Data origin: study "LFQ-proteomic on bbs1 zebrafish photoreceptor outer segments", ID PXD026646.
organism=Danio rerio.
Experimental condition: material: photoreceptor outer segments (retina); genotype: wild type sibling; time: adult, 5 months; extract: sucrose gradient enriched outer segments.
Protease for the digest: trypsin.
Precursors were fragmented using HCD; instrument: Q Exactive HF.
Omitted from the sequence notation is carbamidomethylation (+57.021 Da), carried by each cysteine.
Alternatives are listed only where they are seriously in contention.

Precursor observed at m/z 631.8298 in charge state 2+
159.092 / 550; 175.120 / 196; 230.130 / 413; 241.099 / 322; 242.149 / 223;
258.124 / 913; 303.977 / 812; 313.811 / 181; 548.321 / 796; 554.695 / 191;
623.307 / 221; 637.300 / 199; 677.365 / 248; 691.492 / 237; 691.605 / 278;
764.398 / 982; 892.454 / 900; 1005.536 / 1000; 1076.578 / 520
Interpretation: WALQSEPYLR - 0.99
PTMs: none; Elemental formula: C59H87N15O16; Calculated monoisotopic mass: 1261.6455 Da; Matched intensity: 73%; Cleavages seen: 7 of 9; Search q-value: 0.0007; From protein: Fascin (fscn2a, A0A8M6YWM1); Protein positions: 98-107; Stretches of unproven order: P7-L9
Assigned peaks: 175.12: y1 | 548.32: y4 | 677.37: y5 | 764.40: y6 | 892.45: y7 | 1005.54: y8 | 1076.58: y9 | 258.12: b2 | 230.13: a2 | 242.15: internal LQ | 159.09: Imm-W